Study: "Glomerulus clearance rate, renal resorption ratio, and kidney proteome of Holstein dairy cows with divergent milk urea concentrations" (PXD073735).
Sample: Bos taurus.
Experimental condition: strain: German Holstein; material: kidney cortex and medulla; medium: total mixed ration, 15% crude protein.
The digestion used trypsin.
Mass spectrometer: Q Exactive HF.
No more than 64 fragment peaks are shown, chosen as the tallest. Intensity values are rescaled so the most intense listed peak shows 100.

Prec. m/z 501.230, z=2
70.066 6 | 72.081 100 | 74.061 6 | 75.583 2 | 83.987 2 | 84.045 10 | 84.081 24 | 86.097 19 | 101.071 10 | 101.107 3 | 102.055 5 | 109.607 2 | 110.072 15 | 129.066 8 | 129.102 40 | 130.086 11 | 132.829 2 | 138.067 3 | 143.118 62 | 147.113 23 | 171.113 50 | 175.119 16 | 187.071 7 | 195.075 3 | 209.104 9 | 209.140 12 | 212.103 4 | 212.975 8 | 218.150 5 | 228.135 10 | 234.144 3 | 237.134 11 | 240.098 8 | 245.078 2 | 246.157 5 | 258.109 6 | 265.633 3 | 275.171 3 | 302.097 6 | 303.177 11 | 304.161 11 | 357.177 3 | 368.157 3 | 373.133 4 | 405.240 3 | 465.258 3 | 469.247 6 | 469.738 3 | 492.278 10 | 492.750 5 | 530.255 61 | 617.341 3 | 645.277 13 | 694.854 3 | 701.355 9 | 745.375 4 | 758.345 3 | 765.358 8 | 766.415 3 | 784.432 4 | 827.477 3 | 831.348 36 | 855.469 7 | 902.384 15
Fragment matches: 70.066 is imm. P, 72.081 is imm. V, 84.045 is imm. E-H2O, 101.071 is AG-CO internal, 102.055 is imm. E, 129.066 is AG internal, 143.118 is a2, 171.113 is b2, 175.119 is y1, 187.071 is GE internal, 228.135 is b3, 240.098 is AGE-H2O internal, 245.078 is ED internal, 258.109 is AGE internal, 265.633 is y4²⁺, 302.097 is GED internal, 304.161 is y2, 357.177 is b4, 373.133 is AGED internal, 530.255 is y4, 645.277 is y5, 831.348 is y7, 902.384 is y8
Rank 1: VAGEDPEER - 99%
Intensity explained: 60%
Bonds covered: 7 of 8
Species: Bos taurus
Observed mass: 1000.445 Da
Order not fixed by the main ion series: P6-E7